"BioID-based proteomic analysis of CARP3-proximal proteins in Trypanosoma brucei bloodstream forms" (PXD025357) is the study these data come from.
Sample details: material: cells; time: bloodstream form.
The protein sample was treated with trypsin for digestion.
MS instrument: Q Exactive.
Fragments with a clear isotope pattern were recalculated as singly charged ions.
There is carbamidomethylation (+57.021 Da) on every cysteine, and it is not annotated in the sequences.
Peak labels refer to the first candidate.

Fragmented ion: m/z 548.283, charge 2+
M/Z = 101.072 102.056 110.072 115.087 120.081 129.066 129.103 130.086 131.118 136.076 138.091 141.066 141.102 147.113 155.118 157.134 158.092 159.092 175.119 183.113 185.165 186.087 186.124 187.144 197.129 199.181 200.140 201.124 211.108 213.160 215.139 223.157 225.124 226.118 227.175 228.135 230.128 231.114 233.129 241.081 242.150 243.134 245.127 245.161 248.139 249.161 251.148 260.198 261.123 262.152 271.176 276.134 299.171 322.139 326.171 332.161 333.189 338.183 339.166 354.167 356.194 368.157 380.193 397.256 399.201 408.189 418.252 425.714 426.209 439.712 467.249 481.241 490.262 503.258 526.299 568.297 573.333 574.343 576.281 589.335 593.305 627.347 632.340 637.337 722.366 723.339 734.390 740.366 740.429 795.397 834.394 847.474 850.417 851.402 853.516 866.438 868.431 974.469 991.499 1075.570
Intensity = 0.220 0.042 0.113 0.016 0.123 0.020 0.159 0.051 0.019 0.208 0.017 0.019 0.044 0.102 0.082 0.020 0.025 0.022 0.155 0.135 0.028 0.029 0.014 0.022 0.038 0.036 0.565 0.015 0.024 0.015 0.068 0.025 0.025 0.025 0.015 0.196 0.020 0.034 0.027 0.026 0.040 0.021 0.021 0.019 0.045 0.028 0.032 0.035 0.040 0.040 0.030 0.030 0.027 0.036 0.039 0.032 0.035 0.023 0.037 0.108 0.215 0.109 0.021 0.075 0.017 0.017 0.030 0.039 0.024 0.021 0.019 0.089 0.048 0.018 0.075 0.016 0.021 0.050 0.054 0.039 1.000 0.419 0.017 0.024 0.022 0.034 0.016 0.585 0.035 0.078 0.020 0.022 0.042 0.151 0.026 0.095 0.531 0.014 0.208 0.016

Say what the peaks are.
  175.119 y1
  262.152 y2
  333.189 y3
  593.305 y5
  868.431 y7
  228.135 b2
  356.194 b3
  503.258 b4
  158.092 y1-NH3
  245.127 y2-NH3
  576.281 y5-NH3
  722.366 y6-H2O
  850.417 y7-H2O
  851.402 y7-NH3
  425.714 y7-H2O²⁺
  426.209 y7-NH3²⁺
  211.108 b2-NH3
  338.183 b3-H2O
  339.166 b3-NH3
  200.140 a2
  233.129 int. PY-CO
  242.150 int. LQ
  248.139 int. QF-CO
  261.123 int. PY
  276.134 int. QF
  322.139 int. YAS
  332.161 int. PYA
  408.189 int. FPY
  101.072 immonium Q
  120.081 immonium F
  136.076 immonium Y

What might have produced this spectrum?
1) NLQFPYASR (99%)